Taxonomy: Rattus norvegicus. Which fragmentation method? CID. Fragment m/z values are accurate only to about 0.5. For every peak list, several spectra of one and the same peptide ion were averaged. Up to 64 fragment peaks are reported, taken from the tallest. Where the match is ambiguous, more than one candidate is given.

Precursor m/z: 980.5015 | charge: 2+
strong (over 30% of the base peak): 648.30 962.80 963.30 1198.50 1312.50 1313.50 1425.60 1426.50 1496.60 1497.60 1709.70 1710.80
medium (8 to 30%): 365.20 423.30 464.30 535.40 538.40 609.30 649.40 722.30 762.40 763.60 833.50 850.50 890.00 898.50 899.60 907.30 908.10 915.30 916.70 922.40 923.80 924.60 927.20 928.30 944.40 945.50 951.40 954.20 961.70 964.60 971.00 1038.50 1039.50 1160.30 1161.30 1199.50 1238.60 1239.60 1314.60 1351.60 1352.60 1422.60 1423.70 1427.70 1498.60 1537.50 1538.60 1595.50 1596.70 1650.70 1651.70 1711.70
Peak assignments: 423.30: y3 +LYK, 609.30: y5 +AD, 722.30: y6 +L, 850.50: y7 +Q, 951.40: y8 +T, 1038.50: y9 +S, 1198.50: y10 +C(cam), 1312.50: y11 +N, 1425.60: y12 +L, 1496.60: y13 +A, 1709.70: y15 +NV, 923.80: y16^2 +H, 365.20: b3 +IHN, 464.30: b4 +V, 648.30: b6 +AL, 762.40: b7 +N, 922.40: b8 +C(cam), 1238.60: b11 +STQ, 1351.60: b12 +L, 1422.60: b13 +A, 1537.50: b14 +D, 1650.70: b15 +L, 907.30: b16^2 +Y, 649.40: b6 iso1, 763.60: b7 iso1, 1039.50: y9 iso1, 1199.50: y10 iso1, 1239.60: b11 iso1, 1313.50: y11 iso1, 1352.60: b12 iso1, 1423.70: b13 iso1, 1426.50: y12 iso1, 1497.60: y13 iso1, 1538.60: b14 iso1, 1651.70: b15 iso1, 1710.80: y15 iso1
Ranking: {"IHNVALNC(cam)STQLADLYK": "99%"}
Modified residues: carbamidomethylation on C8
Share of listed intensity explained: 63%
Order taken from the database: none